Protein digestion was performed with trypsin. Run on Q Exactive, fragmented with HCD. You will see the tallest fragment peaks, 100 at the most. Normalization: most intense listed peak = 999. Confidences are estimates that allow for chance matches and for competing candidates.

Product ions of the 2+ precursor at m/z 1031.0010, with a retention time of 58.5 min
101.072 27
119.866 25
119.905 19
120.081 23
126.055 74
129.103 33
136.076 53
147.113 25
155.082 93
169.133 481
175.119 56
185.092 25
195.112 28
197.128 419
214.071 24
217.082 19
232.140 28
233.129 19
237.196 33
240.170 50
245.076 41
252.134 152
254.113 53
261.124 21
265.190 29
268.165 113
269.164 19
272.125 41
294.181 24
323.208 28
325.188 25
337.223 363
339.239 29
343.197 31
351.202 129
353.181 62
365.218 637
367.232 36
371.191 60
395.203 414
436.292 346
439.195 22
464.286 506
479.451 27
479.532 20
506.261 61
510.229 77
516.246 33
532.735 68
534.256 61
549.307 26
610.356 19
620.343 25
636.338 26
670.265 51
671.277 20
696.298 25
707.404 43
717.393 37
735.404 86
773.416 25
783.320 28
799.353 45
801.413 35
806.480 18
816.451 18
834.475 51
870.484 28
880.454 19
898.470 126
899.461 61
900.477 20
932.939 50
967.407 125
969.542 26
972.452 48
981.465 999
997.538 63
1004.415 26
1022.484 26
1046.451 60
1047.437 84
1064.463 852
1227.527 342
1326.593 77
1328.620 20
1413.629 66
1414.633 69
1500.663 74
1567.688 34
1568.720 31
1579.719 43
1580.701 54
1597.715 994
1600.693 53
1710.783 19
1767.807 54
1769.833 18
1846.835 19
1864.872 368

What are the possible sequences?
VPPGLPSSVYPPSSGEDYGR
How sure: firm, 99%
Other possibilities: -

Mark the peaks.
981.465 is y19++, 1597.715 is y15+, 1064.463 is y10+, 365.218 is internal PPGL, 464.286 is b5+, 169.133 is a2+, 197.128 is b2+, 395.203 is y3+, 1864.872 is y18+, 436.292 is a5+, 1227.527 is y11+, 252.134 is internal PPG, 351.202 is b4+, 967.407 is y9+, 268.165 is internal PGL, 155.082 is internal PG, 735.404 is b8+, 1047.437 is y10-NH3+, 510.229 is y4+, 1326.593 is y12+, 1500.663 is y14+, 1414.633 is y13+ isotope, 532.735 is y10++, 1413.629 is y13+, 997.538 is b10+, 534.256 is internal PSSVY, 371.191 is internal PSSV, 1046.451 is y10-H2O+, 175.119 is y1+, 1767.807 is y17+, 254.113 is internal PSS-H2O, 136.076 is imm(Y), 834.475 is b9+, 932.939 is y18++, 972.452 is y19-H2O++, 799.353 is y15++, 707.404 is a8+, 272.125 is internal PSS, 245.076 is internal ED, 717.393 is b8-H2O+, 783.320 is y7+, 232.140 is y2+, 195.112 is internal PP, 323.208 is a4+, 969.542 is a10+, 549.307 is internal PPGLPS, 1022.484 is precursor-NH3++, 185.092 is internal PS, 696.298 is y6+, 294.181 is b3+, 261.124 is internal YP, 1710.783 is y16+, 233.129 is internal YP-CO, 217.082 is internal ED-CO, 806.480 is a9+

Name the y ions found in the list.
y1, y2, y3, y4, y6, y7, y9, y10, y11, y12, y13, y14, y15, y16, y17, y18 and y19.

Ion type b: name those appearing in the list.
b2, b3, b4, b5, b8, b9 and b10.